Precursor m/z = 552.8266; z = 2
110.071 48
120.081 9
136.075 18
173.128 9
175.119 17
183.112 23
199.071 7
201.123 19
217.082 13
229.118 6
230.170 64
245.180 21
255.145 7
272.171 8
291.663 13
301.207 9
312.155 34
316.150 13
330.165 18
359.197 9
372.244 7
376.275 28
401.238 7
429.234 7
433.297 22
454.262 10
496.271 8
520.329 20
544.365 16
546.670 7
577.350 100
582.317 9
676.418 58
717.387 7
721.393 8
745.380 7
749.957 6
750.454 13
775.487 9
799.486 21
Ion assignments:
376.28 → y1 +K(tmt)
433.30 → y2 +G
520.33 → y3 +S
577.35 → y4 +G
676.42 → y5 +V
775.49 → y6 +V
201.12 → b2 +LS
330.17 → b3 +E
429.23 → b4 +V
183.11 → b2-H2O
312.16 → b3-H2O
173.13 → a2
401.24 → a4
199.07 → int SE-H2O
217.08 → int SE
229.12 → int EV
316.15 → int SEV
230.17 → tag ion
Potential peptides:
#1 LSEVVGSGK(tmt): 0.99
Elemental formula: C45[13C]4H86N11[15N]O16; Calculated monoisotopic mass: 1103.6389 Da; Matched intensity: 62%; Bonds covered: 7 of 8; From protein: Lipoamide acyltransferase component of branched-chain alpha-keto acid dehydrogenase complex, mitochondrial (Dbt, P53395); Species: Mus musculus; Precursor neutral mass: 1103.639 Da; Stretches of unproven order: L1-S2

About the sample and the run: This sample is of Mus musculus origin. Recorded for this sample: strain: C57BL/6N; sex: male and female mixed in TMT set. The digestion used trypsin. Fragmentation was carried out by HCD, with Orbitrap Exploris 240 as the instrument.